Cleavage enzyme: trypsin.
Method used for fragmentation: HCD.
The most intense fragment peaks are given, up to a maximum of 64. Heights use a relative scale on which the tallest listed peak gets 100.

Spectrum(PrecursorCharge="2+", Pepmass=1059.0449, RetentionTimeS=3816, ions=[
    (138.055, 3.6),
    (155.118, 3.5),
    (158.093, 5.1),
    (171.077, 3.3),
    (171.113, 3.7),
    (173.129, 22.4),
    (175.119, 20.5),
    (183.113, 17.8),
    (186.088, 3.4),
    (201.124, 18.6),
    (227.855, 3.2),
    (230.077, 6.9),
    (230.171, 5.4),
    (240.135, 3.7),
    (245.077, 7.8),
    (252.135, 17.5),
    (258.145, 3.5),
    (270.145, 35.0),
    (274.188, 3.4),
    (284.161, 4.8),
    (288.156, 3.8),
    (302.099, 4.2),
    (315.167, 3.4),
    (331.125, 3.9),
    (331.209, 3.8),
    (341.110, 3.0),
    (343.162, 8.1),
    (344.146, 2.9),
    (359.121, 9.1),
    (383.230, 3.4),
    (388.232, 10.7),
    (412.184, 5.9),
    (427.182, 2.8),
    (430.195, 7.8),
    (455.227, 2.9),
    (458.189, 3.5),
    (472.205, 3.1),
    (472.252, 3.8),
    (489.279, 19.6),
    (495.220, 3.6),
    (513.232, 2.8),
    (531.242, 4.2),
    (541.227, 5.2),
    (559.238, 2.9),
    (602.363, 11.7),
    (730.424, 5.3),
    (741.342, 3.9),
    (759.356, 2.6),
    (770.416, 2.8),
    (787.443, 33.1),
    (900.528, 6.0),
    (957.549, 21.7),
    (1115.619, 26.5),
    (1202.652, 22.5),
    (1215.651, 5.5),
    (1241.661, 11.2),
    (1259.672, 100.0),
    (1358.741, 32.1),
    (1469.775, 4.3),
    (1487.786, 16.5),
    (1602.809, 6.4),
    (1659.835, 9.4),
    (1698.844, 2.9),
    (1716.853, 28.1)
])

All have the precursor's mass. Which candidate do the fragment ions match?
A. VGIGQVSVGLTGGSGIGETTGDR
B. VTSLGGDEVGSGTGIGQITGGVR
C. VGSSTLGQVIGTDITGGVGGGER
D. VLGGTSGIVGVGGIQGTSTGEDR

VTSLGGDEVGSGTGIGQITGGVR, candidate B.

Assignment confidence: almost certain
Explained peaks:
y1: 175.119
y2: 274.188
y3: 331.209
y4: 388.232
y5: 489.279
y6: 602.363
y7: 730.424
y8: 787.443
y9: 900.528
y10: 957.549
y12: 1115.619
y13: 1202.652
y14: 1259.672
y15: 1358.741
y16: 1487.786
y17: 1602.809
y18: 1659.835
y19: 1716.853
b2: 201.124
b3: 288.156
b8: 759.356
y1-17: 158.093
y5-17: 472.252
y8-17: 770.416
y14-18: 1241.661
y16-18: 1469.775
y19-18: 1698.844
b2-18: 183.113
b3-18: 270.145
b4-18: 383.230
b8-18: 741.342
a2: 173.129
int(LG): 171.113
int(GQ): 186.088
int(GGD): 230.077
int(SLG-18): 240.135
int(DE): 245.077
int(SLG): 258.145
int(GDE): 302.099
int(SLGG): 315.167
int(LGGD): 343.162
int(DEV): 344.146
int(GGDE): 359.121